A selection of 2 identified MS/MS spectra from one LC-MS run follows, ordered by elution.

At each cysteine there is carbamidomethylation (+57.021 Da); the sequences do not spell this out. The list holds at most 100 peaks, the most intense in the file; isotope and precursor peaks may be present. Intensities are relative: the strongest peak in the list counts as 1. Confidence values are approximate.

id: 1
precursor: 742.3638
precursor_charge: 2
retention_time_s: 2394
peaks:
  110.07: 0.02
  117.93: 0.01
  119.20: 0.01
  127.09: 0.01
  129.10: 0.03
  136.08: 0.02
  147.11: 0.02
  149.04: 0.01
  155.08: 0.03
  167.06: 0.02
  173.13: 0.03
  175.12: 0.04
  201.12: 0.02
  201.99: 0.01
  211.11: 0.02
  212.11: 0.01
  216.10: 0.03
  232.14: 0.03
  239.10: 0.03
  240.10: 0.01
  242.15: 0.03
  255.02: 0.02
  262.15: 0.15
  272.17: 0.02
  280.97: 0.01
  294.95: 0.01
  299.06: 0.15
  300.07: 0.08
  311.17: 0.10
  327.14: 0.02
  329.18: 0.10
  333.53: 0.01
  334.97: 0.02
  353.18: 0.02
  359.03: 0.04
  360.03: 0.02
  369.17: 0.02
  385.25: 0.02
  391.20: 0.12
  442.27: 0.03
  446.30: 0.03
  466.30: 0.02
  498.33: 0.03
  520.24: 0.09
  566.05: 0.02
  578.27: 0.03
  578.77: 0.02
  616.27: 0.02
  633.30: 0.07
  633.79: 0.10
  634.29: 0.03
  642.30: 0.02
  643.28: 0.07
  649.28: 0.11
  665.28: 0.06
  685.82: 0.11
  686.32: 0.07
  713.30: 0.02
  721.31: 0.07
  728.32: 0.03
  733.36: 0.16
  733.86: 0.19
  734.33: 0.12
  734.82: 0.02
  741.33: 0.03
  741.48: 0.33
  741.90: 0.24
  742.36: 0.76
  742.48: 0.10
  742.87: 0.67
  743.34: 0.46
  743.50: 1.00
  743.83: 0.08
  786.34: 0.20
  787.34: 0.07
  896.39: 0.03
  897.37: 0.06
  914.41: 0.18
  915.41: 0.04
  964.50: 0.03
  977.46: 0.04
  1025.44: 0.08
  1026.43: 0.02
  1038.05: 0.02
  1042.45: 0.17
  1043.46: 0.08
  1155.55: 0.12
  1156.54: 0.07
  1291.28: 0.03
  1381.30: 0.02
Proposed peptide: LSQLQQHEEESR
Conf.: 0.99
Calculated monoisotopic mass: 1482.7063 Da | Protein match: Small ribosomal subunit protein mS31 (MRPS31, Q92665) | Position in protein: 178-189 | Species: Homo sapiens | Residues the ladder does not order: none
Fragment assignments: 110.07 [Imm-H]; 173.13 [a2]; 175.12 [y1]; 201.12 [b2]; 216.10 [internal SQ]; 242.15 [internal QL]; 262.15 [y2]; 311.17 [b3-H2O]; 329.18 [b3]; 391.20 [y3]; 442.27 [b4]; 520.24 [y4]; 578.27 [y9(2+)]; 578.77 [y9(2+)+i]; 633.30 [y10-H2O(2+)]; 633.79 [y10-NH3(2+)]; 642.30 [y10(2+)]; 649.28 [y5]; 685.82 [y11(2+)]; 686.32 [y11(2+)+i]; 733.36 [precursor-H2O(2+)]; 733.86 [precursor-NH3(2+)]; 742.36 [precursor(2+)]; 742.87 [precursor(2+)+i]; 786.34 [y6]; 787.34 [y6+i]; 896.39 [y7-H2O]; 897.37 [y7-NH3]; 914.41 [y7]; 915.41 [y7+i]; 964.50 [b8]; 1025.44 [y8-NH3]; 1042.45 [y8]; 1043.46 [y8+i]; 1155.55 [y9]; 1156.54 [y9+i]

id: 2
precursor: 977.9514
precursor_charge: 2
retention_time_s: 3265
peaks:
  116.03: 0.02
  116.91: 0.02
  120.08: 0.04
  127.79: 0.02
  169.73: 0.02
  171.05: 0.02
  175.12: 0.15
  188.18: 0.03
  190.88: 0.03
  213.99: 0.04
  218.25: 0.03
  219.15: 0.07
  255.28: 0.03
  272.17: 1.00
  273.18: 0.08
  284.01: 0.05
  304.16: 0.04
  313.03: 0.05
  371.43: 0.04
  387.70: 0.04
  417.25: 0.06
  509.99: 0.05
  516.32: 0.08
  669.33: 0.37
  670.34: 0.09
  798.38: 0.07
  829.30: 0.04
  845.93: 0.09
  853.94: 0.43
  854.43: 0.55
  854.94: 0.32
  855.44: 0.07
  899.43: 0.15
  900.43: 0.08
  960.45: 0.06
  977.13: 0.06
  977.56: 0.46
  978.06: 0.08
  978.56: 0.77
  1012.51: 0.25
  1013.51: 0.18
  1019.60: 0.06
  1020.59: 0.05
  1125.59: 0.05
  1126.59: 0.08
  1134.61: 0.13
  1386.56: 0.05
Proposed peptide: (carb)-MGFCYQILTEPNADPR
Conf.: 0.90
Calculated monoisotopic mass: 1953.8713 Da | Protein match: Importin-7 (IPO7, O95373) | Position in protein: 412-427 | Species: Homo sapiens | Residues the ladder does not order: M1-Q6, P11-D14
Fragment assignments: 120.08 [Imm-F]; 175.12 [y1]; 272.17 [y2]; 273.18 [y2+i]; 669.33 [y6]; 798.38 [y7]; 899.43 [y8]; 900.43 [y8+i]; 1012.51 [y9]; 1013.51 [y9+i]; 1125.59 [y10]

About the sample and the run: Organism(s): Homo sapiens. Fragmentation type: HCD.